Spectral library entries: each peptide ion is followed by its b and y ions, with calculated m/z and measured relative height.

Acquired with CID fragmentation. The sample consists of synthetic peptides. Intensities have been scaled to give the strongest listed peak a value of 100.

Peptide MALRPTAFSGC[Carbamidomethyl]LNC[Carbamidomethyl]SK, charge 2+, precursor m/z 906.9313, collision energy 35
316.169(5) = b3
394.175(36) = y3
444.742(8) = b8++
472.270(61) = b4
488.258(3) = b9++
508.218(39) = y4
516.768(3) = b10++
569.323(2) = b5
596.784(14) = b11++
621.302(24) = y5
622.774(6) = y11++
653.326(11) = b12++
670.370(17) = b6
671.300(11) = y12++
710.347(16) = b13++
741.408(49) = b7
749.350(25) = y13++
781.333(20) = y6
790.363(24) = b14++
805.893(34) = y14++
833.879(8) = b15++
838.355(41) = y7
841.411(17) = y15++
888.476(84) = b8
925.387(44) = y8
975.508(47) = b9
1032.530(37) = b10
1072.455(38) = y9
1143.492(20) = y10
1192.560(52) = b11
1244.540(5) = y11
1305.644(86) = b12
1341.593(100) = y12
1419.687(79) = b13
1497.694(5) = y13
1579.718(28) = b14
1666.750(20) = b15

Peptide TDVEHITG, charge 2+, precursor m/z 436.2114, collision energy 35
177.087(16) = y2
217.082(47) = b2
290.171(2) = y3
316.150(10) = b3
328.174(5) = y6++
348.172(3) = b6++
385.688(2) = y7++
398.695(100) = b7++
427.230(65) = y4
445.193(2) = b4
556.273(25) = y5
582.252(5) = b5
655.341(85) = y6
695.336(29) = b6
770.368(7) = y7
796.384(3) = b7

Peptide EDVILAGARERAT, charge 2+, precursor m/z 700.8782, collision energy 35
245.077(2) = b2
344.145(5) = b3
347.204(4) = y3
416.225(1) = y8++
457.229(3) = b4
472.767(2) = y9++
476.246(2) = y4
529.309(4) = y10++
570.313(4) = b5
578.844(100) = y11++
605.831(22) = b11++
632.347(2) = y5
636.357(8) = y12++
641.350(9) = b6
760.406(2) = y7
831.443(2) = y8
925.510(3) = b9
944.527(2) = y9
1054.553(6) = b10

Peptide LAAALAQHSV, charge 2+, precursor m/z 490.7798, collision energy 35
185.128(24) = b2
205.118(6) = y2
256.166(24) = b3
327.203(41) = b4
342.177(21) = y3
363.201(3) = y7++
388.724(6) = b8++
398.719(33) = y8++
432.240(27) = b9++
434.238(6) = y9++
440.287(56) = b5
470.236(41) = y4
511.324(27) = b6
541.273(100) = y5
639.382(13) = b7
654.357(66) = y6
725.394(31) = y7
776.441(21) = b8
796.431(61) = y8
863.473(4) = b9
867.468(7) = y9

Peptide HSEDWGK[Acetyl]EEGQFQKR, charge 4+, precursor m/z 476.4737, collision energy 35
289.674(2) = y4++
298.159(4) = y7+++
328.127(19) = b5++
341.174(4) = y8+++
356.638(5) = b6++
382.214(18) = y6++
397.875(19) = y9+++
416.883(46) = y10+++
441.691(55) = b7++
442.518(7) = b11+++
446.735(28) = y7++
469.168(12) = b4
506.212(10) = b8++
511.257(100) = y8++
570.733(4) = b9++
578.341(3) = y4
596.309(37) = y9++
599.244(1) = b10++
624.820(60) = y10++
655.247(14) = b5
712.269(7) = b6
717.860(1) = y11++
882.374(3) = b7

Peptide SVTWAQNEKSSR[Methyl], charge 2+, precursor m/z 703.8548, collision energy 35
276.167(5) = y2
288.155(9) = b3
363.199(12) = y3
431.723(2) = y7++
467.241(13) = y8++
474.235(8) = b4
491.294(15) = y4
522.759(2) = b9++
545.272(6) = b5
560.281(30) = y9++
566.275(4) = b10++
609.791(13) = b11++
610.805(100) = y10++
620.336(15) = y5
660.339(56) = y11++
673.330(16) = b6
734.379(27) = y6
787.373(1) = b7
862.438(35) = y7
916.416(19) = b8
933.475(45) = y8
1044.511(1) = b9
1119.554(16) = y9
1131.543(3) = b10
1218.575(6) = b11
1220.602(11) = y10

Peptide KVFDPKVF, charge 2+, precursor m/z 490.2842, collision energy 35
166.086(18) = y1
228.171(15) = b2
265.155(33) = y2
358.211(11) = b6++
375.239(13) = b3
376.703(8) = y6++
393.250(25) = y3
407.745(100) = b7++
426.237(3) = y7++
587.319(14) = b5
605.329(9) = y5
715.414(65) = b6
752.398(61) = y6
814.482(19) = b7
851.466(47) = y7

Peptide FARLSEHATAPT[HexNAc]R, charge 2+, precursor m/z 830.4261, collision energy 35
375.214(19) = b3
456.738(7) = b8++
488.298(4) = b4
507.262(4) = b9++
542.780(3) = b10++
575.330(9) = b5
576.299(27) = y3
586.781(1) = y9++
591.307(2) = b11++
647.336(25) = y4
704.373(99) = b6
721.373(48) = y11++
748.384(19) = y5
756.892(7) = y12++
819.421(10) = y6
841.432(10) = b7
912.469(22) = b8
956.480(100) = y7
1013.516(8) = b9
1084.553(71) = b10
1085.522(29) = y8
1172.554(12) = y9
1285.638(20) = y10
1441.739(7) = y11

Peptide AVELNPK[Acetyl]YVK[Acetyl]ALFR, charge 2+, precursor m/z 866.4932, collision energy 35
300.155(9) = b3
322.187(7) = y2
397.724(8) = b7++
413.239(8) = b4
435.271(4) = y3
479.256(2) = b8++
506.309(15) = y4
527.282(16) = b5
528.790(8) = b9++
554.829(2) = y8++
603.356(19) = y9++
649.361(4) = b11++
660.377(17) = y10++
676.414(20) = y5
716.919(20) = y11++
775.482(17) = y6
779.437(9) = b13++
781.440(22) = y12++
794.441(12) = b7
830.975(9) = y13++
938.546(11) = y7
957.504(8) = b8
1056.572(15) = b9
1108.651(3) = y8
1205.704(100) = y9
1226.678(14) = b10
1297.715(5) = b11
1319.747(25) = y10
1410.799(6) = b12
1432.831(3) = y11
1557.868(4) = b13

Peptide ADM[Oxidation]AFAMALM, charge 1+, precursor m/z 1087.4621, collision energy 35
536.257(1) = y5
552.212(4) = b5
623.249(4) = b6
754.290(17) = b7
825.327(42) = b8
901.398(2) = y8
938.411(100) = b9

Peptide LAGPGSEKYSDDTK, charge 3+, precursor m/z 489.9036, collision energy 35
185.128(6) = b2
248.160(6) = y2
428.706(4) = y7++
478.214(2) = y4
565.246(1) = y5
610.775(14) = b12++
612.299(2) = b7
613.780(6) = y11++
642.291(100) = y12++
677.810(18) = y13++

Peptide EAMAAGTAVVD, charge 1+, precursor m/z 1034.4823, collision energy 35
474.202(3) = b5
531.223(1) = b6
561.288(4) = y6
632.271(14) = b7
703.308(34) = b8
802.376(100) = b9
834.403(4) = y9
901.445(99) = b10

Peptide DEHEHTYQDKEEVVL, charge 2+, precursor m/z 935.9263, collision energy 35
382.136(2) = b3
511.178(3) = b4
642.268(2) = b10++
648.237(5) = b5
706.789(4) = b11++
716.419(4) = y6
749.285(6) = b6
771.311(17) = b12++
813.892(7) = y13++
820.845(90) = b13++
831.446(3) = y7
870.379(100) = b14++
878.413(9) = y14++
912.348(8) = b7
1040.407(13) = b8
1122.568(2) = y9
1155.434(17) = b9
1223.615(2) = y10
1283.529(4) = b10
1360.674(4) = y11
1489.717(1) = y12
1541.614(1) = b12